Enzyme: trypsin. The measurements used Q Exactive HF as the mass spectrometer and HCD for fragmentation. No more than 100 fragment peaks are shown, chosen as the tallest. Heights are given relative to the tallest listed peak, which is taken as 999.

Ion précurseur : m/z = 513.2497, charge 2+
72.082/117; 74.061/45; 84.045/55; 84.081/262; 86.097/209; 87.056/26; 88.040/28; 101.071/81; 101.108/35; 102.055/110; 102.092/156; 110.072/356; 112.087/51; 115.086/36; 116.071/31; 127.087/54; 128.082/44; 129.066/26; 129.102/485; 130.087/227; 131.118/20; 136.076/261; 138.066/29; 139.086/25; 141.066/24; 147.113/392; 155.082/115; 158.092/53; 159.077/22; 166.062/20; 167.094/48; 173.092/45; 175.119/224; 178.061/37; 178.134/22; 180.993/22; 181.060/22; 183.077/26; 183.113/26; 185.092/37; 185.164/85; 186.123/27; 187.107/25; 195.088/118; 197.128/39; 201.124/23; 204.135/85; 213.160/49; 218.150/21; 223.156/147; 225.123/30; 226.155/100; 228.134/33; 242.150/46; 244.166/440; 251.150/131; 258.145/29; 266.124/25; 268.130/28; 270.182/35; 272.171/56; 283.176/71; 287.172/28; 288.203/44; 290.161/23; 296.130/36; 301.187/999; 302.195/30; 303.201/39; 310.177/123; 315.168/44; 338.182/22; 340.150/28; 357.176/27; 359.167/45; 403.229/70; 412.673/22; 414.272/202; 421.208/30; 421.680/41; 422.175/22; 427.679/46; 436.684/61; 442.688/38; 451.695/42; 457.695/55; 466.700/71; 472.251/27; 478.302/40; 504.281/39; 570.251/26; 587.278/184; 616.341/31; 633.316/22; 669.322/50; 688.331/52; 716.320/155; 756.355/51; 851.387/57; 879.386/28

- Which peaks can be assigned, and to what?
  Imm-E-H2O 84.045
Imm-K-NH3 84.081
Imm-L/I 86.097
Imm-D 88.040
Imm-K 101.108
Imm-E 102.055
Imm-R-NH3 112.087
y(1)-H2O 129.102
y(1)-NH3 130.087
Imm-Y 136.076
y(1) 147.113
y(2) 310.177
b(3) 359.167
y(3)-H2O 421.208
b(4) 472.251
b(5)-NH3 570.251
b(5) 587.278
a(6) 688.331
b(6) 716.320
a(7) 851.387
b(7) 879.386

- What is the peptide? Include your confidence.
  * RSDLDEYK (prob. 0.98)

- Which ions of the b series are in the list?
  b3, b4, b5, b6 and b7.